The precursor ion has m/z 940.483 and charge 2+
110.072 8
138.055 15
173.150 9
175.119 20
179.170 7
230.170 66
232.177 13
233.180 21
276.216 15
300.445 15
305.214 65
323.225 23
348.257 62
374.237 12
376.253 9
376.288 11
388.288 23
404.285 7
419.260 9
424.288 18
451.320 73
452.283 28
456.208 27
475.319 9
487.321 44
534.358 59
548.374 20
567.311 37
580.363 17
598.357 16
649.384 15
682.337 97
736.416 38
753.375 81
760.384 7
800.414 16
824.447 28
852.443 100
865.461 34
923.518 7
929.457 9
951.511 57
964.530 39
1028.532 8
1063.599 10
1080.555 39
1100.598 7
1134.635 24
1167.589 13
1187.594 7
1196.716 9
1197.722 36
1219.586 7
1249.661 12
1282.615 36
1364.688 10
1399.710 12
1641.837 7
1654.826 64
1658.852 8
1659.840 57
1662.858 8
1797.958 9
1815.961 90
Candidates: {"(tmtpro)-FDDAVVQ(deam)SDM(ox)K(tmtpro)": "almost certain"}
Modifications: a TMTpro tag on the N-terminus, deamidation on Q7, oxidation on M10 and a TMTpro tag on K11; Elemental formula: C69[13C]14H132N14[15N]4O28S; Calculated mass: 1878.9530 Da; Bonds covered: 10 of 10; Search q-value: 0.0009; Protein: Heat shock cognate 71 kDa protein (HSPA8, P11142); Stretches of unproven order: none
Ion assignments: 305.214 (tag ion) | 424.288 (a1) | 451.320 (y1) | 452.283 (b1) | 534.358 (y2-CH4SO) | 567.311 (b2) | 598.357 (y2) | 649.384 (y3-CH4SO) | 682.337 (b3) | 736.416 (y4-CH4SO) | 753.375 (b4) | 800.414 (y4) | 824.447 (a5) | 852.443 (b5) | 865.461 (y5-CH4SO) | 923.518 (a6) | 929.457 (y5) | 951.511 (b6) | 964.530 (y6-CH4SO) | 1028.532 (y6) | 1063.599 (y7-CH4SO) | 1080.555 (b7) | 1134.635 (y8-CH4SO) | 1167.589 (b8) | 1249.661 (y9-CH4SO) | 1282.615 (b9) | 1364.688 (y10-CH4SO)

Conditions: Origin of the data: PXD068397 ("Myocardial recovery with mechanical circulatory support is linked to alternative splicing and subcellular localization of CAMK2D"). The sample was sourced from Homo sapiens. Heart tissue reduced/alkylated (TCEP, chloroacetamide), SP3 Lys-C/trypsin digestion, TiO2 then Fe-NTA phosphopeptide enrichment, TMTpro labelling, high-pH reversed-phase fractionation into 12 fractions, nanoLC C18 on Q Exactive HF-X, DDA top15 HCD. Protease: trypsin. Data acquired on Q Exactive HF-X. Fragments with a clear isotope pattern were recalculated as singly charged ions.